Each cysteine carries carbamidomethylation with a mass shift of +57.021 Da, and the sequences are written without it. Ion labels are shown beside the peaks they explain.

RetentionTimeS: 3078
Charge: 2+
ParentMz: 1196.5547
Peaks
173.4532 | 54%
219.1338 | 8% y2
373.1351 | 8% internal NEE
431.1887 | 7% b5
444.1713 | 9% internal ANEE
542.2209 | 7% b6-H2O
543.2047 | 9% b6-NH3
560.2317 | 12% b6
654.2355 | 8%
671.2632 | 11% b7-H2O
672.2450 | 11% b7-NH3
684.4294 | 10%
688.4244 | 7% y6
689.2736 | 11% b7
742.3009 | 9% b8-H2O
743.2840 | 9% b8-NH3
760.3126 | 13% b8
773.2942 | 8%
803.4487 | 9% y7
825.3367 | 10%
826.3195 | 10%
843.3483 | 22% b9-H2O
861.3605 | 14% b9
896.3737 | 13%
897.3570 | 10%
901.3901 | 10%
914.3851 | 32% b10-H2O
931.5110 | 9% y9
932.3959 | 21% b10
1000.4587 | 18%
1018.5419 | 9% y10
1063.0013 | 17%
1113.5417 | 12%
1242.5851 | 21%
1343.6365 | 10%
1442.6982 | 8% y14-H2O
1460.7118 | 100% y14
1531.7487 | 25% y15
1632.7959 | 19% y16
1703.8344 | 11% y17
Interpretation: ASSANEEATAPSEESGADKVLETV
Estimated probability: 0.90
PTMs: none
Molecular formula: C97H158N26O44
Calculated monoisotopic mass: 2391.0925 Da
Matched intensity: 66%
Protein match: Uncharacterized protein (SMUL_1876, A0AA86ALW7)
Protein positions: 253-276
Organism: Sulfurospirillum multivorans
Stretches of unproven order: A1-N5, P11-E14, G16-A17, K19-E22, T23-V24

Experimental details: Species in the dataset: Sulfurospirillum multivorans and Sulfurospirillum cavolei NBRC 109482. Conditions of this sample: material: cells; extract: crude extract, short SDS gel cleanup. Protease used: trypsin. MS instrument: Orbitrap Fusion | fragmentation: HCD.